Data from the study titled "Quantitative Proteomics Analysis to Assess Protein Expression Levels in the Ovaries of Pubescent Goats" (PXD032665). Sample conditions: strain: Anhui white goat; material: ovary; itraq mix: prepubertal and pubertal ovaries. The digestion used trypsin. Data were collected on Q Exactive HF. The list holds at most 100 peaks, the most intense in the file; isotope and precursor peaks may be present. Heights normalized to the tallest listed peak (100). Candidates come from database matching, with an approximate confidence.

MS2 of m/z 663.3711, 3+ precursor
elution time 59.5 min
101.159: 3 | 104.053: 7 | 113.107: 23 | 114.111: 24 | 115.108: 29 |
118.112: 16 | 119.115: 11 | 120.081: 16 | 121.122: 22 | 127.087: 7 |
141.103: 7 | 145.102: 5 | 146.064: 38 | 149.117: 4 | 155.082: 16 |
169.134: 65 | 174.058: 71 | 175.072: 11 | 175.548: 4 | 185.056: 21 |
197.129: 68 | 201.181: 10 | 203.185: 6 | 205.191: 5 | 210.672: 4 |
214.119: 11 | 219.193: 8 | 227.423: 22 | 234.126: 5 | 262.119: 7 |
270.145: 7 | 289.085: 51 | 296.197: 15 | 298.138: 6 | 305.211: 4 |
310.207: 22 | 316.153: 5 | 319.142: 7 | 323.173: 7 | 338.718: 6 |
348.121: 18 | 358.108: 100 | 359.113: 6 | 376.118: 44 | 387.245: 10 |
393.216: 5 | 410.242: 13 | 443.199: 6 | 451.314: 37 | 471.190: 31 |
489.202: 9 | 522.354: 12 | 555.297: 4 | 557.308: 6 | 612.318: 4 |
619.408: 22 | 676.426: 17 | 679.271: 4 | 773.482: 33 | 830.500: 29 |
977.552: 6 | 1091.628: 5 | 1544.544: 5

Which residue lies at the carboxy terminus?
Residue: lysine (K).

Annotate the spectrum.
451.314 -> y1 +K[iTRAQ8plex]; 522.354 -> y2 +A; 619.408 -> y3 +P; 310.207 -> y3^2; 676.426 -> y4 +G; 338.718 -> y4^2; 773.482 -> y5 +P; 387.245 -> y5^2; 830.500 -> y6 +G; 1091.628 -> y8 +NF; 174.058 -> b1 +[Acetyl]-M; 289.085 -> b2 +D; 376.118 -> b3 +S; 489.202 -> b4 +L; 358.108 -> b3-H2O; 471.190 -> b4-H2O; 146.064 -> a1; 348.121 -> a3; 127.087 -> int. GP-CO; 155.082 -> int. GP; 169.134 -> int. PV-CO; 197.129 -> int. PV; 214.119 -> int. VN; 262.119 -> int. NF; 296.197 -> int. PVV; 298.138 -> int. DSL-H2O; 316.153 -> int. DSL; 319.142 -> int. NFG; 323.173 -> int. PGPA; 410.242 -> int. PVVN; 557.308 -> int. PVVNF; 104.053 -> immonium M; 305.211 -> whole tag; 113.107 -> tag reporter; 114.111 -> tag reporter; 115.108 -> tag reporter; 118.112 -> tag reporter; 119.115 -> tag reporter; 121.122 -> tag reporter; 359.113 -> b3-H2O M+1

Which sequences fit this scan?
[Acetyl]-MDSLIPVVNFGPGPAK[iTRAQ8plex] [90%]

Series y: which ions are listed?
y1, y2, y3, y4, y5, y6 and y8.

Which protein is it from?
Phosphoserine aminotransferase (PSAT1, A0A452FTN4), residues 1 to 16 (shared; other genes: 1).

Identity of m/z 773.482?
It is y5 at m/z 773.482: the last 5 residues (PGPAK), charge 1+.

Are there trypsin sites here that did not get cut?
Count: 0.